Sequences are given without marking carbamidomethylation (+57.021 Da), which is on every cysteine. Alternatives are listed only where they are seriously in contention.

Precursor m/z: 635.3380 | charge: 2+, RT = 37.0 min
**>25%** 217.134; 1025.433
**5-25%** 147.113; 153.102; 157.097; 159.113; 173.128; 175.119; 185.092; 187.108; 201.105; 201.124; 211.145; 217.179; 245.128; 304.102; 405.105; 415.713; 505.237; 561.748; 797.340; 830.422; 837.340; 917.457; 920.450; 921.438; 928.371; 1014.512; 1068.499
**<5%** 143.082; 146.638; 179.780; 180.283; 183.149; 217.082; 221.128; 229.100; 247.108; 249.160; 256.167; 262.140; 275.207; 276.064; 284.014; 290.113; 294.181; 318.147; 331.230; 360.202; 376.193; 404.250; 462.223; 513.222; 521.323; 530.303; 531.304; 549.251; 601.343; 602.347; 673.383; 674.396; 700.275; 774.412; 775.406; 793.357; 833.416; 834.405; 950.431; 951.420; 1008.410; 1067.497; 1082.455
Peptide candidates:
* AALPSPALSAEDK (90%)
Precursor mass error: +0.2 ppm | Share of listed intensity explained: 14% | Bond coverage: 8 of 12 | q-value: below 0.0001 | Source protein: Tyrosine-protein phosphatase non-receptor type 23 (PTPN23, E1BIU7) | Position in protein: 538-550 | Taxon: Bos taurus | Order not shown by the fragments: P6-L8, A10-E11
Fragment assignments: 143.082: b2+ | 147.113: y1+ | 256.167: b3+ | 262.140: y2+ | 415.713: y8++ | 462.223: y4+ | 549.251: y5+ | 830.422: y8+ | 917.457: y9+ | 1014.512: y10+
Likely also present: FPPMYEENSR (2+), giving 175.119: y1+ | 245.128: b2+ | 376.193: y3+ | 505.237: y4+ | 797.340: y6+ | 1008.410: b8+ | 1025.433: y8+

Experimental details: The sample was taken from Bos taurus. The study asks how an enhanced plane of nutrition in early life affects the anterior pituitary proteome of heifer calves. Calves were fed a high or moderate plane of nutrition from 3 to 21 weeks of age. Anterior pituitary tissue was then harvested for label-free proteomics. Sample conditions: material: anterior pituitary; time: 21 weeks of age. Enzymatic digestion was performed using trypsin. Data were collected with HCD fragmentation on Q Exactive HF.